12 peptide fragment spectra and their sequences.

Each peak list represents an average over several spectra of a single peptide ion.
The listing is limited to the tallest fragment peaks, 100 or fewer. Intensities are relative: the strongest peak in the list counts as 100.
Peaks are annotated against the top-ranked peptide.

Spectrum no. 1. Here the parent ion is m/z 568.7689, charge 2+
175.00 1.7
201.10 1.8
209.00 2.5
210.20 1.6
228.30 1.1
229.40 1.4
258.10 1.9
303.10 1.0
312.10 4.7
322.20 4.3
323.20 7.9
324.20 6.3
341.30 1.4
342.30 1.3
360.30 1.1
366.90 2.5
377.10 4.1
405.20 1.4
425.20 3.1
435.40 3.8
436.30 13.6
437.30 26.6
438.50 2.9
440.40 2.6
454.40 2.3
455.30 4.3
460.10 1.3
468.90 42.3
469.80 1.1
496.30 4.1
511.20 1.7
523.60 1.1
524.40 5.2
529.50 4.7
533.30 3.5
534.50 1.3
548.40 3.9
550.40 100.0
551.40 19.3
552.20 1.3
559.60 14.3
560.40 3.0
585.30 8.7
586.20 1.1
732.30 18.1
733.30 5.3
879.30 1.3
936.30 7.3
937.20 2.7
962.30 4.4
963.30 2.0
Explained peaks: 312.10: y2 | 425.20: y3 | 585.30: y4 | 732.30: y5 | 440.40: y6 2+ | 936.30: y7 | 468.90: y7 2+ | 533.30: y8 2+ | 962.30: b8 | 377.10: a4 | 559.60: precursor-H2O 2+ | 586.20: y4 iso1 | 733.30: y5 iso1 | 937.20: y7 iso1 | 963.30: b8 iso1
Candidates: {"AEGFFC[+57.0215]IHR": "99%"}
Protein: Uncharacterized protein YgcP (ygcP, Q46906)

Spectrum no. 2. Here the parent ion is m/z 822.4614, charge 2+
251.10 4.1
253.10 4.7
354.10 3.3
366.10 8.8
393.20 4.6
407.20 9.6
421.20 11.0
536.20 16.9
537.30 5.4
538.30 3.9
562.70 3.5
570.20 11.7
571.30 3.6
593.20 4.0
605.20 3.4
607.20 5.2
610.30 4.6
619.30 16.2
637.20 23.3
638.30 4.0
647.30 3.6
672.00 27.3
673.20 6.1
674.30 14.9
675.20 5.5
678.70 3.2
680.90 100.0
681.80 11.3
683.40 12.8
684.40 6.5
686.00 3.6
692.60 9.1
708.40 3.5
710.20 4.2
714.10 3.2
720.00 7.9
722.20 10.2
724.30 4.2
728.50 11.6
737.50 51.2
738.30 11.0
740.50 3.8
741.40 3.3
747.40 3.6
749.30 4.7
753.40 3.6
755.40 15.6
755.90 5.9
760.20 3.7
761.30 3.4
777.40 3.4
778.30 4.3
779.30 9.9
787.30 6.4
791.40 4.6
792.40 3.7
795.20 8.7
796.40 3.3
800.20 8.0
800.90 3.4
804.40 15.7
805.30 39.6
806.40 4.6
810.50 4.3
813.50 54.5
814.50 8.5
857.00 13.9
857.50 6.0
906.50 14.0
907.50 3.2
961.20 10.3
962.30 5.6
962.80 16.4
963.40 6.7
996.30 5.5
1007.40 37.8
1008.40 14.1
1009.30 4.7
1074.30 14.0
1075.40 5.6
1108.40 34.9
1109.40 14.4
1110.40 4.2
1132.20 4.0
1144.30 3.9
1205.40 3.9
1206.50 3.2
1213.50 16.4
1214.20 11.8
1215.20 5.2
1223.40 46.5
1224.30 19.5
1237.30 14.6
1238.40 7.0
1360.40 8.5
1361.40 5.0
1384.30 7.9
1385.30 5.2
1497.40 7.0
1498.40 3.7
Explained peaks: 407.20: y3 | 570.20: y4 | 683.40: y5 | 1007.40: y8 | 1108.40: y9 | 1223.40: y10 | 1360.40: y11 | 680.90: y11 2+ | 737.50: y12 2+ | 421.20: b4 | 536.20: b5 | 637.20: b6 | 961.20: b9 | 1074.30: b10 | 1237.30: b11 | 779.30: y6-NH3 | 1205.40: y10-H2O | 393.20: a4 | 619.30: b11 2+ or b6-H2O | 813.50: precursor-H2O 2+ | 537.30: b5 iso1 | 571.30: y4 iso1 | 638.30: b6 iso1 | 684.40: y5 iso1 | 962.30: b9 iso1 | 1008.40: y8 iso1 | 1075.40: b10 iso1 | 1109.40: y9 iso1 | 1224.30: y10 iso1 | 1238.40: b11 iso1 | 1361.40: y11 iso1
Candidates: {"AVLHDTPNILYFIK": "99%"}
Protein: Glutamine-binding periplasmic protein (glnH, P0AEQ3)

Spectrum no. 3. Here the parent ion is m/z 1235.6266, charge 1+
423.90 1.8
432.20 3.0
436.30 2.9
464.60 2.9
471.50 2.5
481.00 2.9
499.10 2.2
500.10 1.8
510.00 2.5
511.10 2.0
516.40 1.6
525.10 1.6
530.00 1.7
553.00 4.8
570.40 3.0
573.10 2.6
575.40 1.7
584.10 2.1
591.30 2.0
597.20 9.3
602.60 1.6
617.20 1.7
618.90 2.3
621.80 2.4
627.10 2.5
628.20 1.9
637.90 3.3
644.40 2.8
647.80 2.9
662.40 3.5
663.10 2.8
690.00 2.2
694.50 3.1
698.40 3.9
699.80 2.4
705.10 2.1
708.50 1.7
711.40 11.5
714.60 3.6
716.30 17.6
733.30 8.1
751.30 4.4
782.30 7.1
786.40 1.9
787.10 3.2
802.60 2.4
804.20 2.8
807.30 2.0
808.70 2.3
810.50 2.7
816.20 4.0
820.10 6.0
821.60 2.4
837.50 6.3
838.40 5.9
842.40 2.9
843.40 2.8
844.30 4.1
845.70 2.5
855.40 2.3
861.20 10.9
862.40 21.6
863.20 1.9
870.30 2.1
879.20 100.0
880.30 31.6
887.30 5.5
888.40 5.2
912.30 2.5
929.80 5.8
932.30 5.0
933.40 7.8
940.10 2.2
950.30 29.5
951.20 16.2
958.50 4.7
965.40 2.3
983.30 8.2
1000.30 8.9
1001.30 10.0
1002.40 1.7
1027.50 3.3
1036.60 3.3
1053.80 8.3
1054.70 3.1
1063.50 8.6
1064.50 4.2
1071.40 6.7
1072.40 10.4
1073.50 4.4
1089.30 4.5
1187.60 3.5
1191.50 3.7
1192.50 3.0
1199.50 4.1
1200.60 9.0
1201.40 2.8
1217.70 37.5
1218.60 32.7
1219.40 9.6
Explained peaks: 597.20: y5 | 711.40: y6 | 879.20: y8 | 950.30: y9 | 1063.50: y10 | 861.20: y8-H2O | 862.40: y8-NH3 | 1000.30: b10-H2O | 1217.70: precursor-H2O | 880.30: y8 iso1 | 951.20: y9 iso1 | 1064.50: y10 iso1
Candidates: {"ATIAPANSEYAK": "99%"}
Protein: Metalloprotease LoiP (loiP, P25894)

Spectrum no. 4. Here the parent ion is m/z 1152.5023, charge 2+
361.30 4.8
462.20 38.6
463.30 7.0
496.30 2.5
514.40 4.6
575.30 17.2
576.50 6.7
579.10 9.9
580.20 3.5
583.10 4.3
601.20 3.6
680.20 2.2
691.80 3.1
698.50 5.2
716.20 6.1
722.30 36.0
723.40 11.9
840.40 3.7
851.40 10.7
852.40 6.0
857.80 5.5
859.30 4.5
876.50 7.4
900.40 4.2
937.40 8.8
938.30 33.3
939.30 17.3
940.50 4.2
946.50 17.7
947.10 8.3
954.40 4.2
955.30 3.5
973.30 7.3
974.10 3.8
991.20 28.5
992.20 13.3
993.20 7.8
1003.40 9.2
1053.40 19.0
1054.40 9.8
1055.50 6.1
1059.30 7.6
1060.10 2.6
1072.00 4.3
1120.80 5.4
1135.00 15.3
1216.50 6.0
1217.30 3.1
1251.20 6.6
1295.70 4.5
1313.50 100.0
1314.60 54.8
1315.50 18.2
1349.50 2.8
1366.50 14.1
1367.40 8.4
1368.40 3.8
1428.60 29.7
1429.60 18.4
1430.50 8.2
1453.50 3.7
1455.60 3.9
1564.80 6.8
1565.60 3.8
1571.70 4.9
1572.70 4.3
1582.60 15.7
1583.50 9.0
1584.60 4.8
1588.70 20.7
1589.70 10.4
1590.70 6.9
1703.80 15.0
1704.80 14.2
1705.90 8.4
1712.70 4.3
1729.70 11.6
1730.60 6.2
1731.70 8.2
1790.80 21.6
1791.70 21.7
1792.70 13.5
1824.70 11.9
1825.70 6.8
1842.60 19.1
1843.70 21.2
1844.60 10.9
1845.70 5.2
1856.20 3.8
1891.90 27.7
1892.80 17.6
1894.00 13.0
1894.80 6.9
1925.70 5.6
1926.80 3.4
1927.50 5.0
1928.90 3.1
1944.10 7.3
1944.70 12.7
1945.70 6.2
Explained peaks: 361.30: y3 | 462.20: y4 | 575.30: y5 | 722.30: y6 | 851.40: y7 | 938.30: y8 | 1053.40: y9 | 1216.50: y10 | 1313.50: y11 | 1428.60: y12 | 1588.70: y13 | 1703.80: y14 | 1790.80: y15 | 1891.90: y16 | 946.50: y16 2+ | 1003.40: y17 2+ | 514.40: b5 | 601.20: b6 | 716.20: b7 | 876.50: b8 | 991.20: b9 | 1366.50: b12 | 1453.50: b13 | 1582.60: b14 | 1729.70: b15 | 1842.60: b16 | 1295.70: y11-H2O | 1571.70: y13-NH3 | 937.40: y16-H2O 2+ | 496.30: b5-H2O | 698.50: b7-H2O | 973.30: b9-H2O | 1824.70: b16-H2O | 1925.70: b17-H2O | 463.30: y4 iso1 | 723.40: y6 iso1 | 939.30: y8 iso1 | 992.20: b9 iso1 | 1054.40: y9 iso1 | 1217.30: y10 iso1 | 1314.60: y11 iso1 | 1367.40: b12 iso1 | 1429.60: y12 iso1 | 1572.70: y13-NH3 iso1 | 1583.50: b14 iso1 | 1589.70: y13 iso1 | 1704.80: y14 iso1 | 1730.60: b15 iso1 | 1791.70: y15 iso1 | 1825.70: b16-H2O iso1 | 1843.70: b16 iso1 | 1892.80: y16 iso1 | 1926.80: b17-H2O iso1
Candidates: {"ADLITSDC[+57.0215]DPYDSEFITGER": "99%"}
Protein: Isocitrate lyase (aceA, P0A9G6)

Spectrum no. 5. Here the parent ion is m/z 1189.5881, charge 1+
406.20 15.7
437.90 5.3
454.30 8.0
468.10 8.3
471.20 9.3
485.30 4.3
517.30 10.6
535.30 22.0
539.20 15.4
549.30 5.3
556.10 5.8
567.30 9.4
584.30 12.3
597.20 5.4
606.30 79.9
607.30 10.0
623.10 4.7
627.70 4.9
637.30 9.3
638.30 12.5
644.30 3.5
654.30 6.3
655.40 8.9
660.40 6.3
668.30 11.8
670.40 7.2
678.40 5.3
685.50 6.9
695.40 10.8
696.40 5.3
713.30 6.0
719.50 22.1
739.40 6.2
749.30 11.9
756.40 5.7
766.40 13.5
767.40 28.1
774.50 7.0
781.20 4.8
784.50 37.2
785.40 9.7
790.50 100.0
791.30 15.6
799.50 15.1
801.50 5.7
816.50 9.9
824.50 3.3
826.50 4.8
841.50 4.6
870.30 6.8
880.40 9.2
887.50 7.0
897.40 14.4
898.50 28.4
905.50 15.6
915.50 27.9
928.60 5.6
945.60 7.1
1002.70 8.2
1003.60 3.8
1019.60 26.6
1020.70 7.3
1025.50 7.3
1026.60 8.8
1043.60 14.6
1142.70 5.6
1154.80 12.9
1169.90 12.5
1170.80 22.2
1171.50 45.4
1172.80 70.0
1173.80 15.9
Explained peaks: 406.20: y3 | 535.30: y4 | 606.30: y5 | 719.50: y6 | 790.50: y7 | 905.50: y8 | 1019.60: y9 | 471.20: b5 | 584.30: b6 | 655.40: b7 | 784.50: b8 | 915.50: b9 | 1043.60: b10 | 517.30: y4-H2O | 766.40: b8-H2O | 897.40: b9-H2O | 1025.50: b10-H2O | 1171.50: precursor-H2O | 607.30: y5 iso1 | 785.40: b8 iso1 | 1020.70: y9 iso1
Candidates: {"AVNDAIAEMQK": "99%"}
Protein: L-cystine-binding protein TcyJ (tcyJ, P0AEM9)

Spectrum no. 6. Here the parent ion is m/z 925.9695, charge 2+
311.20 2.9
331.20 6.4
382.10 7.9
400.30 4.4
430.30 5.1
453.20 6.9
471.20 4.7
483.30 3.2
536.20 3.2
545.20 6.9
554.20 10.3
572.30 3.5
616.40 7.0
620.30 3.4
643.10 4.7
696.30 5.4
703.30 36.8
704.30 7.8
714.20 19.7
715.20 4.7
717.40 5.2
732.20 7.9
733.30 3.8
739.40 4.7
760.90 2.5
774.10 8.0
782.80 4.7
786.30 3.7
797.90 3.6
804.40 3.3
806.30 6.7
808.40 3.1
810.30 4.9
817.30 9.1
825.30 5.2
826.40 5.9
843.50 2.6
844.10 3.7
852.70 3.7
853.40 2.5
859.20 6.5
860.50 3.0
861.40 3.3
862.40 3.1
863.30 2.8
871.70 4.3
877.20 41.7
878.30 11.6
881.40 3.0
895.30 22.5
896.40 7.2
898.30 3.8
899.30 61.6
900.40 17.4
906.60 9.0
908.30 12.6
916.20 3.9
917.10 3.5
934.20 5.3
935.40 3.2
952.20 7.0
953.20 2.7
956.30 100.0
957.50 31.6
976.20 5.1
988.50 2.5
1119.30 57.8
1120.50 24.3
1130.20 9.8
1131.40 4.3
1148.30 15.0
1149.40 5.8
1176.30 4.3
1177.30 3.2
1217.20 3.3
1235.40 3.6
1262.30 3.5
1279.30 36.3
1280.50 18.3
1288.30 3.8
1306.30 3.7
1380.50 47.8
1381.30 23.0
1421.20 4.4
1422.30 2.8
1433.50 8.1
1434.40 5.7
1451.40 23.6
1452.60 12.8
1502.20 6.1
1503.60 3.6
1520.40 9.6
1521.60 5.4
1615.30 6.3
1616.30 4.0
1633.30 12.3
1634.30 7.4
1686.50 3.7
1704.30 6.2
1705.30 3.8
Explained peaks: 331.20: y3 | 545.20: y5 | 703.30: y7 | 899.30: y9 | 956.30: y10 | 1119.30: y11 | 1279.30: y12 | 1380.50: y13 | 1451.40: y14 | 471.20: b6 | 732.20: b8 | 895.30: b9 | 952.20: b10 | 1148.30: b12 | 1235.40: b13 | 1306.30: b14 | 1520.40: b16 | 1262.30: y12-NH3 | 1433.50: y14-H2O | 817.30: y16-H2O 2+ | 382.10: b5-H2O | 554.20: b7-H2O | 714.20: b8-H2O | 877.20: b9-H2O | 934.20: b10-H2O | 1130.20: b12-H2O | 1288.30: b14-H2O | 1686.50: b18-H2O | 704.30: y7 iso1 | 715.20: b8-H2O iso1 | 733.30: b8 iso1 | 878.30: b9-H2O iso1 | 896.40: b9 iso1 | 900.40: y9 iso1 | 953.20: b10 iso1 | 1120.50: y11 iso1 | 1149.40: b12 iso1 | 1280.50: y12 iso1 | 1381.30: y13 iso1 | 1452.60: y14 iso1 | 1521.60: b16 iso1
Candidates: {"AGASLATC[+57.0215]YGPVSADVIAK": "99%"}
Protein: 3-deoxy-D-manno-octulosonate 8-phosphate phosphatase KdsC (kdsC, P0ABZ4)

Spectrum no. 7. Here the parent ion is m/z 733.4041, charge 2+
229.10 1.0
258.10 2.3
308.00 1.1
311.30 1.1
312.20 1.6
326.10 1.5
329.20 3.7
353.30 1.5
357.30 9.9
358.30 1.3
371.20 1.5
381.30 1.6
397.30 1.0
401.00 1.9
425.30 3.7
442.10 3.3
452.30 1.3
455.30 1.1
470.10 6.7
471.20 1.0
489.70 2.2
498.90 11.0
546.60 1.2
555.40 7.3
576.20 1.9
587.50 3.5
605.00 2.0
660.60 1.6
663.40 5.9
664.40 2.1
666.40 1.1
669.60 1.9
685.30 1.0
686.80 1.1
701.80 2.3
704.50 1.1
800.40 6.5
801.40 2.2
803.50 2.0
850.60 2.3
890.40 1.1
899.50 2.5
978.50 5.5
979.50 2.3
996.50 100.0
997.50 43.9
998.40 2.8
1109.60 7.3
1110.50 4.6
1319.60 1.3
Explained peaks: 663.40: y7 | 800.40: y8 | 899.50: y9 | 996.50: y10 | 498.90: y10 2+ | 1109.60: y11 | 555.40: y11 2+ | 605.00: y12 2+ | 258.10: b3 | 357.30: b4 | 666.40: b7 | 803.50: b8 | 978.50: y10-H2O | 329.20: a4 | 358.30: b4 iso1 | 664.40: y7 iso1 | 801.40: y8 iso1 | 997.50: y10 iso1 | 1110.50: y11 iso1
Candidates: {"GAEVIPVHSGSATLK": "99%"}
Protein: Tryptophan synthase beta chain (trpB, P0A879)

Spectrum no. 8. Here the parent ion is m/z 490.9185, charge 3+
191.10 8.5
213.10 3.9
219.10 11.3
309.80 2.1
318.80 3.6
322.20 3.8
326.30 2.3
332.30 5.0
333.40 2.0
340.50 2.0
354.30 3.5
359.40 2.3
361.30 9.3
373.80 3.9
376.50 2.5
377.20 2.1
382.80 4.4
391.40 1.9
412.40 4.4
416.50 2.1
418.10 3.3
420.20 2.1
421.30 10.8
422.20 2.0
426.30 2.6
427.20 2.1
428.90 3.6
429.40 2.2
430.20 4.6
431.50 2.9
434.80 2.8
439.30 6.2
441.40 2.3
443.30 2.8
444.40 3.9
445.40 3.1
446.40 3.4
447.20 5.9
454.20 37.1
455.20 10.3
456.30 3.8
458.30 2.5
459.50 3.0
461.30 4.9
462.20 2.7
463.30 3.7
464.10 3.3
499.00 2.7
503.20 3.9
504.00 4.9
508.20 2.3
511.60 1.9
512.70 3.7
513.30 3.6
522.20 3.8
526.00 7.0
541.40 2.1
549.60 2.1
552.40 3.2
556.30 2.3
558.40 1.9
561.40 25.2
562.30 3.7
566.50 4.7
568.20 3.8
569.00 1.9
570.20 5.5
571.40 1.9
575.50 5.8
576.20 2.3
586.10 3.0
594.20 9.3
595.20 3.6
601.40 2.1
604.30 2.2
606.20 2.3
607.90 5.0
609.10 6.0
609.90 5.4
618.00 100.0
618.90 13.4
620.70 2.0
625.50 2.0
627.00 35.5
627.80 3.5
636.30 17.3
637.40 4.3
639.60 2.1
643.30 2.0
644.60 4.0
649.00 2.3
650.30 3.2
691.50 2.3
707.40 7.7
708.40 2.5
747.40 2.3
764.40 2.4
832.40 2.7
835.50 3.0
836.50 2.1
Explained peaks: 322.20: y2 | 421.30: y3 | 636.30: y5 | 764.40: y6 | 627.00: y10 2+ | 219.10: b2 | 447.20: b4 | 594.20: b5 | 707.40: b6 | 835.50: b7 | 561.40: y9-H2O 2+ | 618.00: y10-H2O 2+ | 191.10: a2 | 422.20: y3 iso1 | 595.20: b5 iso1 | 637.40: y5 iso1 | 708.40: b6 iso1
Candidates: {"AFIDFLQNTVM[+15.9949]R": "99%"}
Protein: Uncharacterized protein YiaF (yiaF, P0ADK0)

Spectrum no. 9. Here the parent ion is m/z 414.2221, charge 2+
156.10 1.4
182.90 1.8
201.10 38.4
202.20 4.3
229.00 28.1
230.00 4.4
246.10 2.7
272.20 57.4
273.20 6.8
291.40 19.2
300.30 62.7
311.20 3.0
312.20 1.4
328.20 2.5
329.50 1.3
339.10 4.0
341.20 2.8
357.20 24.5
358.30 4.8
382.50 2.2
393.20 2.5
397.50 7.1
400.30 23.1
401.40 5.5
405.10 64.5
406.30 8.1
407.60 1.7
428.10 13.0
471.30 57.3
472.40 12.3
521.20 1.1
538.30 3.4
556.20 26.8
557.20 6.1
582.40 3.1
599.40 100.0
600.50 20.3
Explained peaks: 272.20: y2 | 400.30: y3 | 471.30: y4 | 599.40: y5 | 300.30: y5 2+ | 229.00: b2 | 357.20: b3 | 428.10: b4 | 556.20: b5 | 582.40: y5-NH3 | 339.10: b3-H2O | 538.30: b5-H2O | 201.10: a2 | 405.10: precursor-H2O 2+ | 358.30: b3 iso1 | 401.40: y3 iso1 | 472.40: y4 iso1 | 557.20: b5 iso1 | 600.50: y5 iso1
Candidates: {"DIQAQPR": "95%"}

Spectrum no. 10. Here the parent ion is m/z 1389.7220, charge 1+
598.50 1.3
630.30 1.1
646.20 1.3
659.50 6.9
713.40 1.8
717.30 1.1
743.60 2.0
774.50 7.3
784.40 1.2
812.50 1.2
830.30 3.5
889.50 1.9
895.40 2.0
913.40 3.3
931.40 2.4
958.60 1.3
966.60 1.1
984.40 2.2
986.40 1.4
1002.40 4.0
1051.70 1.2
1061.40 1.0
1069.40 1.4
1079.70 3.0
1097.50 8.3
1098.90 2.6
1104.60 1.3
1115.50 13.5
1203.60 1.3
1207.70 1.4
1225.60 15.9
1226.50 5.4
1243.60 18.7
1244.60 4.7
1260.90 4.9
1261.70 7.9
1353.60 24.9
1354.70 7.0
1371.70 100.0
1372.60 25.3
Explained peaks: 659.50: y6 | 774.50: y7 | 931.40: b9 | 1115.50: b11 | 1243.60: b12 | 913.40: b9-H2O | 984.40: b10-H2O | 1097.50: b11-H2O | 1225.60: b12-H2O | 1371.70: precursor-H2O | 1226.50: b12-H2O iso1 | 1244.60: b12 iso1
Candidates: {"EGVSKDDAEALKK": "99%"}
Protein: Large ribosomal subunit protein bL12 (rplL, P0A7K2)

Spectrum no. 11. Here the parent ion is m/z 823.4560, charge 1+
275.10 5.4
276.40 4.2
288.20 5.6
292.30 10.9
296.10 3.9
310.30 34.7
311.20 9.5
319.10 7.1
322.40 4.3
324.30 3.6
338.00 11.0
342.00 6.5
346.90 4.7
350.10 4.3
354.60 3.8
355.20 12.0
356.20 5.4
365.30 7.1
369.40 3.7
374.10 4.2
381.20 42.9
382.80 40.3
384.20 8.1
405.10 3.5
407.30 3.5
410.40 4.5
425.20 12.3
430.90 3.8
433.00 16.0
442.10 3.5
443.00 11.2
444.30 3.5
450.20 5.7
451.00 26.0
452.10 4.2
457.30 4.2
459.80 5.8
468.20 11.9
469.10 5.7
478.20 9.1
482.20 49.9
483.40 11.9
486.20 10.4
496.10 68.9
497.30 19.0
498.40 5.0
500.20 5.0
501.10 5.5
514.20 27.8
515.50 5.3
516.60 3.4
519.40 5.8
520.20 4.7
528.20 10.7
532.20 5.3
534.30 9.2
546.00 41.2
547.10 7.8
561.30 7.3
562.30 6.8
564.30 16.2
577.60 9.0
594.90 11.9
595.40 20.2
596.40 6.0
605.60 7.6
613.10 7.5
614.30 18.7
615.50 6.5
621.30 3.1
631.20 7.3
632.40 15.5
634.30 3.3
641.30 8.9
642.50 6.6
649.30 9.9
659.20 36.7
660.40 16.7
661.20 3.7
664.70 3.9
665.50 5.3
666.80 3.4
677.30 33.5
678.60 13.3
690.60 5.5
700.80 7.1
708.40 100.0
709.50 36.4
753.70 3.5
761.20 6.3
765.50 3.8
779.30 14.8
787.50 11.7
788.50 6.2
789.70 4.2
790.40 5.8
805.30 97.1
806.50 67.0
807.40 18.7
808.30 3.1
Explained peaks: 310.30: y2 | 381.20: y3 | 482.20: y4 | 595.40: y5 | 708.40: y6 | 514.20: b5 | 677.30: b6 | 425.20: b4-H2O | 659.20: b6-H2O | 649.30: a6 | 483.40: y4 iso1 | 596.40: y5 iso1 | 709.50: y6 iso1
Candidates: {"DLLTAYK": "99%"}
Protein: Ribonucleoside-diphosphate reductase 1 subunit alpha (nrdA, P00452)

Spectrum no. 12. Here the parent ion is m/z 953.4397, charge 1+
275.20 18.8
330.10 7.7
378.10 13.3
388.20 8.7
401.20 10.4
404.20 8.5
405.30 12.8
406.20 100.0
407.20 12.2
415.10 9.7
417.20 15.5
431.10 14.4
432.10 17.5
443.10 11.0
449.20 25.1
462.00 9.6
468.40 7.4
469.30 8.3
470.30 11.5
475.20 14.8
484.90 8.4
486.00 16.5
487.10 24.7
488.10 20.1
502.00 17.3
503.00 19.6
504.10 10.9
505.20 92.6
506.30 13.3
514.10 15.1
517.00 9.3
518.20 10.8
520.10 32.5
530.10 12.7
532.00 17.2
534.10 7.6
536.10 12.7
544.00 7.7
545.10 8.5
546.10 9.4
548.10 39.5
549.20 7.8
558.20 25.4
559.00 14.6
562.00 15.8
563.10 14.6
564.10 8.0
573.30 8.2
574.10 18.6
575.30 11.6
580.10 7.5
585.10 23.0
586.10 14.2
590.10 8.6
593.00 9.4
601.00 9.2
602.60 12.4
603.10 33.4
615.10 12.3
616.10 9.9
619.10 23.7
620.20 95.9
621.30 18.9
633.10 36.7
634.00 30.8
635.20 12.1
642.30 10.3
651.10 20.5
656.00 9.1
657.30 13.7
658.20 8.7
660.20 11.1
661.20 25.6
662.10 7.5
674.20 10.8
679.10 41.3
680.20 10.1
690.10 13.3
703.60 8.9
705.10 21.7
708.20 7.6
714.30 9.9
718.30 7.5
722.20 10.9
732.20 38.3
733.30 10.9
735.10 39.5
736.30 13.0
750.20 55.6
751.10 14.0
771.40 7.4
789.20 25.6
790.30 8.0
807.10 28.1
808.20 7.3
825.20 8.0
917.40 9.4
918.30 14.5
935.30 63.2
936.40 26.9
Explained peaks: 406.20: y4 | 505.20: y5 | 620.20: y6 | 735.10: y7 | 449.20: b4 | 548.10: b5 | 679.10: b6 | 750.20: b7 | 807.10: b8 | 603.10: y6-NH3 | 431.10: b4-H2O | 530.10: b5-H2O | 661.20: b6-H2O | 732.20: b7-H2O | 789.20: b8-H2O | 520.10: a5 | 935.30: precursor-H2O | 407.20: y4 iso1 | 506.30: y5 iso1 | 549.20: b5 iso1 | 621.30: y6 iso1 | 662.10: b6-H2O iso1 | 680.20: b6 iso1 | 733.30: b7-H2O iso1 | 751.10: b7 iso1 | 790.30: b8-H2O iso1 | 808.20: b8 iso1
Candidates: {"AFDDVMAGK": "99%"}
Protein: Thiol:disulfide interchange protein DsbC (dsbC, P0AEG6)

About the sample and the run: The sample derives from Escherichia coli. Fragmentation mode: CID. MS2 resolution: low (0.5 m/z tolerance).